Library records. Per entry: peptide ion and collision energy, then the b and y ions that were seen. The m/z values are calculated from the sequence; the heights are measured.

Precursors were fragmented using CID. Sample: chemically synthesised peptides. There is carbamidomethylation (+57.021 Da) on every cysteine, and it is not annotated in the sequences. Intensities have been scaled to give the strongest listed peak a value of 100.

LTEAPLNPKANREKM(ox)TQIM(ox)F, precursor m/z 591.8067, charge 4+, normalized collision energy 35
166.086 0.1 = y1;
215.139 2.6 = b2;
313.122 0.4 = y2;
344.182 0.3 = b3;
415.219 0.4 = b4;
426.206 0.1 = y3;
435.914 0.1 = b12^3+;
467.560 0.1 = y11^3+;
478.928 0.1 = b13^3+;
482.777 0.1 = b9^2+;
510.259 0.1 = y12^3+;
512.271 0.1 = b5;
518.295 0.2 = b10^2+;
521.626 0.1 = b14^3+;
530.246 1.9 = y8^2+;
542.609 0.6 = y13^3+;
554.264 0.1 = y4;
570.638 0.1 = b15^3+;
575.317 0.1 = b11^2+;
604.321 0.1 = b16^3+;
608.297 0.1 = y9^2+;
618.318 0.3 = y15^3+;
625.356 0.1 = b6;
650.669 3.7 = y16^3+;
653.367 0.8 = b12^2+;
655.312 0.1 = y5;
665.318 0.1 = y10^2+;
684.702 0.2 = b18^3+;
717.889 100.0 = b13^2+;
733.714 1.1 = b19^3+;
764.884 0.1 = y12^2+;
781.936 0.1 = b14^2+;
802.347 0.1 = y6;
813.411 0.4 = y13^2+;
836.451 0.1 = b8;
855.454 0.1 = b15^2+;
870.432 0.2 = y14^2+;
926.974 0.1 = y15^2+;
930.442 0.1 = y7;
970.007 0.1 = b17^2+;
975.500 1.6 = y16^2+;
1011.019 0.3 = y17^2+

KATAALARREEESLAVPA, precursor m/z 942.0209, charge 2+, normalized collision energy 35
286.176 0.2 = y3;
301.187 0.1 = b3;
357.213 0.1 = y4;
372.224 0.3 = b4;
443.261 1.1 = b5;
470.296 1.5 = b9^2+;
470.297 1.5 = y5;
534.817 3.9 = b10^2+;
550.783 0.2 = y10^2+;
556.345 1.6 = b6;
557.329 0.5 = y6;
599.339 11.4 = b11^2+;
627.382 2.0 = b7;
663.860 22.8 = b12^2+;
664.352 22.8 = y12^2+;
686.372 0.6 = y7;
707.376 5.1 = b13^2+;
756.412 2.7 = y14^2+;
763.918 13.7 = b14^2+;
783.484 5.1 = b8;
791.931 9.6 = y15^2+;
799.436 96.8 = b15^2+;
815.415 0.7 = y8;
842.455 3.4 = y16^2+;
848.971 100.0 = b16^2+;
877.973 3.1 = y17^2+;
897.497 20.0 = b17^2+;
939.585 0.1 = b9;
944.457 0.1 = y9;
1068.627 1.8 = b10;
1100.558 4.2 = y10;
1197.670 2.4 = b11;
1256.659 0.8 = y11;
1326.712 0.7 = b12;
1327.696 1.2 = y12;
1413.745 0.1 = b13;
1440.781 0.3 = y13;
1511.818 0.2 = y14;
1526.828 0.6 = b14;
1582.855 0.2 = y15;
1597.866 0.6 = b15;
1683.902 0.1 = y16;
1696.934 0.6 = b16;
1754.940 0.1 = y17

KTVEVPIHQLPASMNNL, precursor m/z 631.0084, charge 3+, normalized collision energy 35
230.150 2.4 = b2;
246.145 6.1 = y2;
329.218 3.3 = b3;
360.188 6.9 = y3;
384.237 1.0 = b7^2+;
452.766 4.4 = b8^2+;
458.261 6.7 = b4;
491.228 4.8 = y4;
516.795 13.8 = b9^2+;
557.329 14.4 = b5;
573.338 58.8 = b10^2+;
578.260 7.1 = y5;
619.322 80.0 = y11^2+;
621.864 48.0 = b11^2+;
654.382 1.0 = b6;
657.382 38.5 = b12^2+;
700.898 12.3 = b13^2+;
717.382 1.7 = y13^2+;
746.350 6.5 = y7;
766.419 45.1 = b14^2+;
767.466 10.4 = b7;
823.440 48.3 = b15^2+;
831.438 2.7 = y15^2+;
859.434 2.6 = y8;
880.462 100.0 = b16^2+;
904.525 6.4 = b8;
987.493 0.4 = y9;
1032.584 7.3 = b9;
1124.552 0.4 = y10

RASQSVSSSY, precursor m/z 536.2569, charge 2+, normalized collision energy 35
182.081 25.4 = y1;
228.146 1.1 = b2;
269.113 33.1 = y2;
315.172 3.5 = b6^2+;
315.178 3.5 = b3;
356.145 17.2 = y3;
358.688 7.9 = b7^2+;
402.204 1.3 = b8^2+;
443.177 64.8 = y4;
443.236 64.8 = b4;
445.720 13.7 = b9^2+;
530.268 4.0 = b5;
542.246 0.4 = y5;
629.278 100.0 = y6;
629.337 100.0 = b6;
716.369 31.8 = b7;
757.336 0.8 = y7;
803.401 40.0 = b8;
844.368 1.3 = y8;
890.433 56.5 = b9

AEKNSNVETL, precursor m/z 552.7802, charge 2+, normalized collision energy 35
201.087 11.4 = b2;
233.150 56.9 = y2;
329.182 6.0 = b3;
362.192 40.6 = y3;
372.188 0.8 = b7^2+;
436.709 10.6 = b8^2+;
443.225 18.3 = b4;
461.261 28.4 = y4;
487.233 98.4 = b9^2+;
517.262 5.9 = y9^2+;
530.257 24.7 = b5;
575.304 4.5 = y5;
644.300 30.2 = b6;
662.336 3.6 = y6;
743.368 100.0 = b7;
776.378 14.2 = y7;
872.411 93.9 = b8;
904.473 32.4 = y8;
973.458 11.2 = b9

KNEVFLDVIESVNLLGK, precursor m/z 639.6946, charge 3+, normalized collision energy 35
204.134 23.0 = y2;
236.132 0.1 = b4^2+;
243.145 1.8 = b2;
317.218 8.6 = y3;
322.211 0.1 = y6^2+;
365.727 1.2 = y7^2+;
366.208 1.2 = b6^2+;
372.188 1.1 = b3;
423.721 3.8 = b7^2+;
430.248 14.9 = y8^2+;
430.302 14.9 = y4;
471.256 5.0 = b4;
473.256 26.7 = b8^2+;
486.790 15.0 = y9^2+;
529.798 25.8 = b9^2+;
536.324 2.5 = y10^2+;
544.345 25.5 = y5;
593.838 1.2 = y11^2+;
594.319 24.4 = b10^2+;
618.325 6.0 = b5;
643.414 0.1 = y6;
650.380 0.4 = y12^2+;
687.369 8.1 = b12^2+;
730.446 32.0 = y7;
731.409 16.9 = b6;
744.391 13.3 = b13^2+;
773.448 0.1 = y14^2+;
800.933 33.8 = b14^2+;
837.969 2.1 = y15^2+;
846.436 10.4 = b7;
857.475 100.0 = b15^2+;
859.488 43.4 = y8;
885.985 12.0 = b16^2+;
894.991 0.8 = y16^2+;
945.504 26.5 = b8;
972.572 11.4 = y9;
1058.588 5.8 = b9;
1071.641 1.0 = y10;
1186.668 1.0 = y11;
1187.631 0.8 = b10;
1274.663 0.5 = b11;
1373.731 0.5 = b12;
1600.858 0.1 = b14